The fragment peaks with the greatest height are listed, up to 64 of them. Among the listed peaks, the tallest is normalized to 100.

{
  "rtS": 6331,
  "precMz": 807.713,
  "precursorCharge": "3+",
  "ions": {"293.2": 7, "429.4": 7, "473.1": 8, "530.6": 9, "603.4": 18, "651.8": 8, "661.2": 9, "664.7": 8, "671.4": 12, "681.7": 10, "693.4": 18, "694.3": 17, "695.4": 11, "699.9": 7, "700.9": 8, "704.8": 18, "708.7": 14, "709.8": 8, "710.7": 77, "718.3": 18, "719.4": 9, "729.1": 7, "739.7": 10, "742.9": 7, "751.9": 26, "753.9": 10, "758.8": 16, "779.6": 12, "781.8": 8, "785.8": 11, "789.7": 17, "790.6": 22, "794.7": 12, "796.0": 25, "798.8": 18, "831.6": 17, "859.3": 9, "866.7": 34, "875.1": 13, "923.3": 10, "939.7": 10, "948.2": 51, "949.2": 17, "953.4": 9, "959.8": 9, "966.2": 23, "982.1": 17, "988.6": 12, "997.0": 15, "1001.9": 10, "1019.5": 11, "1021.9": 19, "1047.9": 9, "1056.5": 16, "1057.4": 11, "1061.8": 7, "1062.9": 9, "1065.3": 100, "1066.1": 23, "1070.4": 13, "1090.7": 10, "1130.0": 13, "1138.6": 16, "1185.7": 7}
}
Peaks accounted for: 603.4: y5, 718.3: y6 +D, 831.6: y7 +L, 530.6: y9^2+ +DI, 708.7: y12^2+ +KLD, 866.7: y15^2+ +NSD, 948.2: y16^2+ +Y, 1021.9: y17^2+ +F, 1065.3: y18^2+ +S, 710.7: y18^3+, 293.2: b2 +YE, 739.7: b12^2+, 796.0: b13^2+ +I, 681.7: y17^3+ or b11^2+, 719.4: y6 13C
Candidates:
- YESFYNSDKLDDILDQGRDK 99%
Mods: none
Formula: C105H157N27O39
Intensity explained: 41%
Bond coverage: 10 of 19
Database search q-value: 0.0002
Measured neutral mass: 2420.117 Da

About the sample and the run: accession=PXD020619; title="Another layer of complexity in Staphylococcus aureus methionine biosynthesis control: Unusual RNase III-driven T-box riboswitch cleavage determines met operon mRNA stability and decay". Material from Staphylococcus aureus subsp. aureus str. Newman was analysed. Digestion protease: trypsin. The data were collected using CID fragmentation. Fragment masses are of low resolution, good to about 0.5 m/z.